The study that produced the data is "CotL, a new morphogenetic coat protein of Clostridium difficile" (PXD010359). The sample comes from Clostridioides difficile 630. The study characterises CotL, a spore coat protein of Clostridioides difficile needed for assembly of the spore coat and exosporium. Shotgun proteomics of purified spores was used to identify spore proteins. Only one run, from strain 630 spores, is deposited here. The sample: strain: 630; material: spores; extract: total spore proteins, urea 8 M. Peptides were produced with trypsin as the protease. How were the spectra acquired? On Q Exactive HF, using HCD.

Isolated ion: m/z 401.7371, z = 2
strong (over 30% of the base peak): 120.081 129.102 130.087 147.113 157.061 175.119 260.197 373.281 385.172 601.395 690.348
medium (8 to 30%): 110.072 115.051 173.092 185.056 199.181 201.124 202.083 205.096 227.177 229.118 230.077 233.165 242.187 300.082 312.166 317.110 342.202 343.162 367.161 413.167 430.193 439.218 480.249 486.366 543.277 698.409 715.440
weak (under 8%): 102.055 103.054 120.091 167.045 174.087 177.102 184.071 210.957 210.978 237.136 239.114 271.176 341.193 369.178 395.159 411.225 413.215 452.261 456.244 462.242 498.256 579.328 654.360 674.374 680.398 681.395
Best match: SNDLILK
Confidence: 0.95
Other possibilities: none
PTMs: none; Theoretical neutral mass: 801.4596 Da; Mass error: +0.0 ppm; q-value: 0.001; Neutral mass: 801.460 Da; Residues whose order the peaks leave open: none
Annotated peaks: 129.10 y1-H2O, 130.09 y1-NH3, 147.11 y1, 174.09 a2, 184.07 b2-H2O, 185.06 b2-NH3, 199.18 internal-LI-CO, 201.12 internal-DL-CO, 202.08 b2, 227.18 internal-LI, 229.12 internal-DL, 230.08 internal-ND, 242.19 y2-H2O, 260.20 y2, 300.08 b3-NH3, 317.11 b3, 342.20 internal-DLI, 343.16 internal-NDL, 373.28 y3, 413.17 b4-NH3, 430.19 b4, 456.24 internal-NDLI, 486.37 y4, 543.28 b5, 601.40 y5, 698.41 y6-NH3, 715.44 y6